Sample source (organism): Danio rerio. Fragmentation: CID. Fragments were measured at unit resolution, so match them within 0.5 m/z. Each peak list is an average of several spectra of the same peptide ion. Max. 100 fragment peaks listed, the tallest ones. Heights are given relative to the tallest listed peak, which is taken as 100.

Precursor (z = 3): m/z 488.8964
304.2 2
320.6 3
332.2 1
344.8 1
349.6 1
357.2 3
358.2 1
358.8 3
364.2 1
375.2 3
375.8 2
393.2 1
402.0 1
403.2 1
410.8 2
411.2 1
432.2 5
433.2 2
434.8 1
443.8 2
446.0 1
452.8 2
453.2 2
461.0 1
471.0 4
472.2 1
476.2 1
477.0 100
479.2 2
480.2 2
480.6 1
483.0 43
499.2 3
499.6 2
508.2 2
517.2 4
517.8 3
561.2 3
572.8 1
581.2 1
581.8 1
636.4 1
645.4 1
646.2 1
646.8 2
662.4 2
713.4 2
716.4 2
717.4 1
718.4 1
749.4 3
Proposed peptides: {"IRDEMASTEQER": "99%"}
PTMs: none; Chemical formula: C57H97N19O24S; Monoisotopic mass: 1463.6675 Da; Backbone bonds with an ion: 4 of 11
Ions assigned: precursor-H2O^3+ = 483.0 | y3 = 432.2 | b9^2+ = 517.2 | b6^2+ = 358.8 | y6^2+ = 375.2 | y6 = 749.4 | a3 = 357.2 | y4 = 561.2 | y2 = 304.2 | y3 isotope = 433.2